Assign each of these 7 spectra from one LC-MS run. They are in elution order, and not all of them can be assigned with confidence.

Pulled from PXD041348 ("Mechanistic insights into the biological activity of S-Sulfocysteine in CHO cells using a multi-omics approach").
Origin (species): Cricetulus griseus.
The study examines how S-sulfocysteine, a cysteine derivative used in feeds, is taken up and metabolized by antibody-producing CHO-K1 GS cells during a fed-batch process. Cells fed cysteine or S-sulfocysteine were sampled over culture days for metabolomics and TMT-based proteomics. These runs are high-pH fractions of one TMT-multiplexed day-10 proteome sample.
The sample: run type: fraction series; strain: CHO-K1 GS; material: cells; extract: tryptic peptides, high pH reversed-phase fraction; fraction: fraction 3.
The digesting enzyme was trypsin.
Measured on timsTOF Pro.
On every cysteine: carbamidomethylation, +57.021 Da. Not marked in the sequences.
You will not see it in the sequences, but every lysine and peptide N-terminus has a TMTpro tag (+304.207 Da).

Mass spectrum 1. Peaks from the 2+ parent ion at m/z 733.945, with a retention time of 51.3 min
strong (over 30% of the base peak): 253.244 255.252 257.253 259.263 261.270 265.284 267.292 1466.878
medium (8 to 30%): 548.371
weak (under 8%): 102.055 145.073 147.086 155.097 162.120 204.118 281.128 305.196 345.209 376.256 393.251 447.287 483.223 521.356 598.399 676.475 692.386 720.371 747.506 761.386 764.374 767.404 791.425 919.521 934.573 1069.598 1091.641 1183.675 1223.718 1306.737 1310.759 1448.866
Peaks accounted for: 548.37 y2 +PK, 1091.64 y9, 376.26 b1 +A, 692.39 b5, 919.52 b8 +GAV, 1466.88 prec
ID: AGSATGAVPK
Confidence: 90%
Other possibilities: none close
Residues whose order the peaks leave open: G2-T5, G6-V8, P9-K10

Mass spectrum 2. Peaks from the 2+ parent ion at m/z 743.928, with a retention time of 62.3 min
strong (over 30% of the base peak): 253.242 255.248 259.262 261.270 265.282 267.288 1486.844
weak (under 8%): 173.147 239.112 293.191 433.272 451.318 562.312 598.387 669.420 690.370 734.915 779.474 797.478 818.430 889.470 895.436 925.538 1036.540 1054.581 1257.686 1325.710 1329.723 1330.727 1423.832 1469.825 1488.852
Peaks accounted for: 451.32 y1 +K, 598.39 y2 +F, 669.42 y3 +A, 797.48 y4 +Q, 925.54 y5 +Q, 1054.58 y6 +E, 433.27 b1 +Q, 562.31 b2 +E, 690.37 b3 +Q, 818.43 b4 +Q, 889.47 b5 +A, 1036.54 b6 +F, 779.47 y4-H2O, 734.92 prec-H2O++, 1486.84 prec
ID: QEQQAFK
Confidence: 90%
Other possibilities: none close
Residues whose order the peaks leave open: none

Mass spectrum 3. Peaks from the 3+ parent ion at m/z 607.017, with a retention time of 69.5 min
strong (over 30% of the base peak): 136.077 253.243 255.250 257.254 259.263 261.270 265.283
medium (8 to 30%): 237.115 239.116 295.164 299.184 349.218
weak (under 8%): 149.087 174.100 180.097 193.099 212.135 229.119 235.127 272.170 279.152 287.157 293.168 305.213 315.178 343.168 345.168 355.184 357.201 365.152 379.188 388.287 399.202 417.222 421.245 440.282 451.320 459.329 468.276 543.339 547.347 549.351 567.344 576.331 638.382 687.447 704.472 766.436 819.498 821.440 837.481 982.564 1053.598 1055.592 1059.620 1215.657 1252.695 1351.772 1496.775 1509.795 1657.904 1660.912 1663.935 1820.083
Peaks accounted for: 272.17 y2 +PR, 704.47 y3 +K, 819.50 y4 +D, 982.56 y5 +Y, 1053.60 y6 +A, 1252.70 y8 +AQ, 1351.77 y9 +V, 468.28 b1 +Y, 567.34 b2 +V, 638.38 b3 +A, 766.44 b4 +Q, 837.48 b5 +A, 687.45 y3-NH3, 440.28 a1, 136.08 imm. Y, 305.21 intact tag
ID: YVAQAYDKPR
Confidence: 90%
Other possibilities: none close
Residues whose order the peaks leave open: P9-R10

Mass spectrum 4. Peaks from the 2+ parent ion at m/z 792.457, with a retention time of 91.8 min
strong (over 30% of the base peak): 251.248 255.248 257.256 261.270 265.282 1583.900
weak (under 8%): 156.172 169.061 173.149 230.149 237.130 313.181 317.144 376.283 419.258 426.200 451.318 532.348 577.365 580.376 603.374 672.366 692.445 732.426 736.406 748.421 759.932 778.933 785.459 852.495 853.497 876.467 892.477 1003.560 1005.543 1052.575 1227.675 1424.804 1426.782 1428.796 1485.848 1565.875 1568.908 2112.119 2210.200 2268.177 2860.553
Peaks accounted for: 451.32 y1 +K, 852.50 y4 +CLQ, 1052.58 y6 +AE, 419.26 b1 +N, 532.35 b2 +L, 603.37 b3 +A, 732.43 b4 +E, 1005.54 b6 +CL, 1583.90 prec
ID: NLAECLQK
Confidence: 90%
Other possibilities: none close
Residues whose order the peaks leave open: C5-L6

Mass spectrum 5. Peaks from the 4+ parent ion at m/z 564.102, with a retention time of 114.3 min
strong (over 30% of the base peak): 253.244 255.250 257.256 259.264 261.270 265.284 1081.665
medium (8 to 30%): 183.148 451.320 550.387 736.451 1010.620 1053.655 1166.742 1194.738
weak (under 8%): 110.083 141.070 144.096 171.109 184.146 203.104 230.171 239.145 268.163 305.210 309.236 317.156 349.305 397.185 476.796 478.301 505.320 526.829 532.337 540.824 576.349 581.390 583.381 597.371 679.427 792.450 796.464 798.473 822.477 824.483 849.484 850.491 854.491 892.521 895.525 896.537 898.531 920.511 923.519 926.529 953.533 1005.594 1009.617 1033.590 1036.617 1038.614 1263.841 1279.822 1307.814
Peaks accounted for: 451.32 y1 +K, 550.39 y2 +V, 679.43 y3 +E, 736.45 y4 +G, 1010.62 b4, 1081.67 b5 +A, 1194.74 b6 +L, 1307.81 b7 +L, 1053.66 a5, 1166.74 a6, 1279.82 a7
ID: KTDGALLPIGEVK
Confidence: 99%
Other possibilities: none close
Protein: Intercellular adhesion molecule 1 (ICAM1, Q9ERF7); Residues: 430-442; Species: Cricetulus griseus; Residues whose order the peaks leave open: K1-G4, P8-I9

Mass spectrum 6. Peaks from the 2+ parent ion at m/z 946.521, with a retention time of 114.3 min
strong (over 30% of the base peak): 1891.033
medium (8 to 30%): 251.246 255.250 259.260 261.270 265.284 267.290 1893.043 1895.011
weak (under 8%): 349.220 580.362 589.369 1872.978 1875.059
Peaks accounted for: 580.36 y2 +EK, 589.37 b3 +GVQ
ID: GVQGFQDYIEK
Confidence: 60%
Other possibilities: none close

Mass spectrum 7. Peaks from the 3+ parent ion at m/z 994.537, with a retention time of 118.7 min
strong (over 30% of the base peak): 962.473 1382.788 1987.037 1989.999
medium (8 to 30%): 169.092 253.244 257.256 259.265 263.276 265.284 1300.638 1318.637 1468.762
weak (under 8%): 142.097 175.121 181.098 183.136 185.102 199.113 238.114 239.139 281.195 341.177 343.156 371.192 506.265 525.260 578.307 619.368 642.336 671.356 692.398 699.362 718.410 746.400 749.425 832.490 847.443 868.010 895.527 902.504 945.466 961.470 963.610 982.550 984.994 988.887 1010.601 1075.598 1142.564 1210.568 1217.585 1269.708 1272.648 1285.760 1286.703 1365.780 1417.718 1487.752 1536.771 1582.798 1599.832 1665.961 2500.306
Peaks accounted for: 175.12 y1 +R, 619.37 y5, 1075.60 y10, 1285.76 y12 +PL, 1382.79 y13 +P, 832.49 y16++ +PAL, 578.31 b3 +DTG, 746.40 b5 +PA, 847.44 b6 +T, 962.47 b7 +D, 1217.59 b10 +PTG, 1318.64 b11 +T, 1599.83 b14 +PAL, 2500.31 b23, 1365.78 y13-NH3, 902.50 y18-H2O++, 1142.56 b9-H2O, 1300.64 b11-H2O, 718.41 a5
ID: DTGPATDPTGTPALPPLGATNLHPIPR
Confidence: 90%
Other possibilities: none close
Protein: Perilipin-4 (Plin4, A0A3L7HKZ8); Residues: 45-71; Species: Cricetulus griseus; Residues whose order the peaks leave open: D1-G3, P4-A5, P8-G10, P12-L14, P16-L17, G18-L22, P24-P26